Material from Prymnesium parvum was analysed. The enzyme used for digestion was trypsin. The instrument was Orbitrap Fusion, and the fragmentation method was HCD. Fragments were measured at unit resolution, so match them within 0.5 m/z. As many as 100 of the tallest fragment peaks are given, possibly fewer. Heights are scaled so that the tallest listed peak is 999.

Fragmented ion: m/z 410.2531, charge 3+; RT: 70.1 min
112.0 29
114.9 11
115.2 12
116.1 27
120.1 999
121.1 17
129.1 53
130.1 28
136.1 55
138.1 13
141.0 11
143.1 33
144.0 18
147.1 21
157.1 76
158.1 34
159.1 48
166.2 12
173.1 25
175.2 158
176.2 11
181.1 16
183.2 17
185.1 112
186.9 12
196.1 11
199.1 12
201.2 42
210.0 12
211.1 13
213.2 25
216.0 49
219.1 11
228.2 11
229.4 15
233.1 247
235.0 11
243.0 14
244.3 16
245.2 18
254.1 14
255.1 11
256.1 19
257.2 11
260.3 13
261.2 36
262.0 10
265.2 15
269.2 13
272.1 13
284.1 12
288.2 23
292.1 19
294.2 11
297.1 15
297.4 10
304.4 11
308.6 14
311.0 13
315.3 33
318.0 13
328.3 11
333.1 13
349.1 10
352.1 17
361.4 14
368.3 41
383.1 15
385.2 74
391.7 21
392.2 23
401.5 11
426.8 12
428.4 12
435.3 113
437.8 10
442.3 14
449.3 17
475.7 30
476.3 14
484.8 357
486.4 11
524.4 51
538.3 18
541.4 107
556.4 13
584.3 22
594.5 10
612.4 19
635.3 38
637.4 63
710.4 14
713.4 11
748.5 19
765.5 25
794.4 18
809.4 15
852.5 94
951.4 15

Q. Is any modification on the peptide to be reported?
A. Modifications to report: none.

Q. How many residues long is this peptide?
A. Peptide length = 10 residues.

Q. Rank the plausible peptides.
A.
1. FLVSQIRPLR (confidence 0.99)

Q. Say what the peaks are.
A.
  120.1 F immonium
  157.1 y(1)-H2O
  175.2 y(1)
  233.1 a(2)
  261.2 b(2)
  368.3 y(3)-NH3
  385.2 y(3)
  391.7 y(6)^2
  435.3 y(7)^2
  484.8 y(8)^2
  524.4 y(4)-NH3
  541.4 y(4)
  637.4 y(5)-NH3
  765.5 y(6)-NH3
  852.5 y(7)-NH3